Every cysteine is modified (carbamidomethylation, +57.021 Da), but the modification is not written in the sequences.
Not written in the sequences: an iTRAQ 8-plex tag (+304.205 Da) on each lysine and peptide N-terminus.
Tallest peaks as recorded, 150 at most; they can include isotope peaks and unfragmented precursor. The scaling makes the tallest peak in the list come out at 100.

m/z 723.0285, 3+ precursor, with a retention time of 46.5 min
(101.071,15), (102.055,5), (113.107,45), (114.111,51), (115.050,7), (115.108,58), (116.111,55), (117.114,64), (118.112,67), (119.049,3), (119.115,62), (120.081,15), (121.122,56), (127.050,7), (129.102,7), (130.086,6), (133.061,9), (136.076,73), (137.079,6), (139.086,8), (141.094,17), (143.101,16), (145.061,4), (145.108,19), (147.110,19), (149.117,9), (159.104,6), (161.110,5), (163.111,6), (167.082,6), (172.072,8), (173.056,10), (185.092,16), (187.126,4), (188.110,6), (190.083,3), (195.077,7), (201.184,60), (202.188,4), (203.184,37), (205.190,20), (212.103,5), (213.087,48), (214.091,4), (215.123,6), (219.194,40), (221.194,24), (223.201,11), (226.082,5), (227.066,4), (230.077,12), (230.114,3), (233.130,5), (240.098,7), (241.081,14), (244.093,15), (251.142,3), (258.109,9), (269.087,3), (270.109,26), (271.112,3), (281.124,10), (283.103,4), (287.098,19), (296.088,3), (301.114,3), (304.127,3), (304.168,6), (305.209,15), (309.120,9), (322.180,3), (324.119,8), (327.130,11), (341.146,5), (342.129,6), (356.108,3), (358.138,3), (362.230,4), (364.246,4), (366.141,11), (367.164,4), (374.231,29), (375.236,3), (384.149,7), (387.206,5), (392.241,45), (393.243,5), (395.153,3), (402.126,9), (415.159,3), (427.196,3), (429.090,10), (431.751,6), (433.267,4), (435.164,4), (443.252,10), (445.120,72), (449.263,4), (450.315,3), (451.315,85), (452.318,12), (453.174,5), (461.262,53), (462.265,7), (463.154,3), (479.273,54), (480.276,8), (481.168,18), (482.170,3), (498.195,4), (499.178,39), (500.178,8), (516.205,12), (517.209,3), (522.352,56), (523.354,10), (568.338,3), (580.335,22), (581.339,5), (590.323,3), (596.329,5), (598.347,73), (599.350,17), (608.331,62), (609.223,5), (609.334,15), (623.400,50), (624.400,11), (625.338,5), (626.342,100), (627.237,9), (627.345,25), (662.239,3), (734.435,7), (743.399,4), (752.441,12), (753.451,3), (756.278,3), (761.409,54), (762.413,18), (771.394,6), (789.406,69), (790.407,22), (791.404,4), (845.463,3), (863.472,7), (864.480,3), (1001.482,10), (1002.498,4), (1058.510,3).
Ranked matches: {"SSFYPDGGGDQETAK": 0.99}
Mods: only the fixed ones
Share of listed intensity explained: 69%
Cleavages seen: 10 of 14
Precursor neutral mass: 2166.064 Da
Residues whose order the peaks leave open: P5-D6, G8-Q11
Annotation:
y(1)	451.315
y(2)	522.352
y(3)	623.400
y(4)	752.441
b(1)	392.241
b(2)	479.273
b(3)	626.342
b(4)	789.406
b(6)	1001.482
b(7)	1058.510
y(4)-18	734.435
y(5)-17	863.472
y(5)-18(2+)	431.751
b(2)-18	461.262
b(3)-18	608.331
a(1)	364.246
a(3)	598.347
a(4)	761.409
GG internal	115.050
DG-28 internal	145.061
GGG internal	172.072
DG internal	173.056
PD-28 internal	185.092
PD internal	213.087
DGG internal	230.077
QE-28 internal	230.114
QE-18 internal	240.098
DQ internal	244.093
QE internal	258.109
PDG internal	270.109
DGGG internal	287.098
GDQ internal	301.114
PDGG internal	327.130
GGDQ internal	358.138
PDGGG internal	384.149
PDGGGD internal	499.178
immonium Q	101.071
immonium E	102.055
immonium Y	136.076
whole tag	305.209
tag reporter	113.107
tag reporter	114.111
tag reporter	115.108
tag reporter	116.111
tag reporter	117.114
tag reporter	118.112
tag reporter	119.115
tag reporter	121.122
immonium Y+i	137.079
PD internal+i	214.091
PDG internal+i	271.112
b(1)+i	393.243
y(1)+i	452.318
b(2)-18+i	462.265
b(2)+i	480.276
PDGGGD internal+i	500.178
y(2)+i	523.354
a(3)+i	599.350
b(3)-18+i	609.334
y(3)+i	624.400
b(3)+i	627.345
y(4)+i	753.451
a(4)+i	762.413
b(4)+i	790.407
b(4)+2i	791.404
y(5)-17+i	864.480
b(6)+i	1002.498

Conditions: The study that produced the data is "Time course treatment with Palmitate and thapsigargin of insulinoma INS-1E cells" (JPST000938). Sample: Rattus rattus. Sample conditions: material: INS-1E insulinoma cells; strain: INS-1E. The protease here was trypsin. Measured on LTQ Orbitrap Velos (HCD).